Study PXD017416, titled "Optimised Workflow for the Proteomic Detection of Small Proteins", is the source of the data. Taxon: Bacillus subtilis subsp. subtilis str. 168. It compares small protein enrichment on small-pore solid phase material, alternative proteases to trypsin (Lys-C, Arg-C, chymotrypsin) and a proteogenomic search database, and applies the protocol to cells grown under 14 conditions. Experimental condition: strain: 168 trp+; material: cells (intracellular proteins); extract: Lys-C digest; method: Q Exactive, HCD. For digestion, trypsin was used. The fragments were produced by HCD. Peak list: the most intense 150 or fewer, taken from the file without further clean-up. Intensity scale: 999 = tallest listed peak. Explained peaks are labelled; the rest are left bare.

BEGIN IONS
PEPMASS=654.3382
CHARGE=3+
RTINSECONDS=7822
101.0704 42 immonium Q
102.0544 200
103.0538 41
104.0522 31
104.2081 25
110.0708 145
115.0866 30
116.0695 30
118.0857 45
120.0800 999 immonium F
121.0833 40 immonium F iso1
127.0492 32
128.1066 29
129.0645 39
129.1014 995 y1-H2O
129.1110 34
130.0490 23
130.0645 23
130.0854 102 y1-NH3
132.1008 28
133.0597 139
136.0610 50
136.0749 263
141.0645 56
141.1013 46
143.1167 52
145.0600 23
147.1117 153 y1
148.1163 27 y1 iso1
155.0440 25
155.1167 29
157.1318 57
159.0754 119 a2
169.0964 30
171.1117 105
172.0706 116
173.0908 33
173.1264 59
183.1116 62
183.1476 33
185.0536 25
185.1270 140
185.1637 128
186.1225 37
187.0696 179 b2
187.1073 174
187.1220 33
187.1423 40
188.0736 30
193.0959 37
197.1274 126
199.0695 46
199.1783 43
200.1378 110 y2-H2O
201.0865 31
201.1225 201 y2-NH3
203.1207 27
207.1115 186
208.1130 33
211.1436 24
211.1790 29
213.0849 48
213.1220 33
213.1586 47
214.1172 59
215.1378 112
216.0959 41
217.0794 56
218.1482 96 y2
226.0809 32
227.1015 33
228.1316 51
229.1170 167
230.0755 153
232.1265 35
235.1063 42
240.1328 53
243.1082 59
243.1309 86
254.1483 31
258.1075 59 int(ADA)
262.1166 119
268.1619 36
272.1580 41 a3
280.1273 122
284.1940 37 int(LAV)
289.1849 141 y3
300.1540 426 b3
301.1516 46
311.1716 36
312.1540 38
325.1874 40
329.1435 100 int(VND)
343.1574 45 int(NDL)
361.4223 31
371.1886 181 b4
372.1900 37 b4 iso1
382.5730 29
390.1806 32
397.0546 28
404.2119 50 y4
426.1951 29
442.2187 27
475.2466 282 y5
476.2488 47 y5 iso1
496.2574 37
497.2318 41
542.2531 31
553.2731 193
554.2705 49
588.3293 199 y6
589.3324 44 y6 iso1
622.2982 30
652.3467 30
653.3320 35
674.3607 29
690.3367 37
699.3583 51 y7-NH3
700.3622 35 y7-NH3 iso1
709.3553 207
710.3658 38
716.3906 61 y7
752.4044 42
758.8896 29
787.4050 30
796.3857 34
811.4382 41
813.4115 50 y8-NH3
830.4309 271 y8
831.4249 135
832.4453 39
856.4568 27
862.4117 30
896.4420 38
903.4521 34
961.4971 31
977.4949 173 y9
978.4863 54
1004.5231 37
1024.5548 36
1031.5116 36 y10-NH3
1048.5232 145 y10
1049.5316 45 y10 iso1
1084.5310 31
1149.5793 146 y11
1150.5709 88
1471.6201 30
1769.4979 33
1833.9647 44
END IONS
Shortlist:
  ADLAVNDLTAFNQLADAAK (0.99)
Mods: none
Formula: C85H137N23O30
Theoretical neutral mass: 1959.9902 Da
Mass error: +1.3 ppm
Share of listed intensity explained: 47%
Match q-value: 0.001
Measured neutral mass: 1959.993 Da
Peptide ends: one end was not made by the enzyme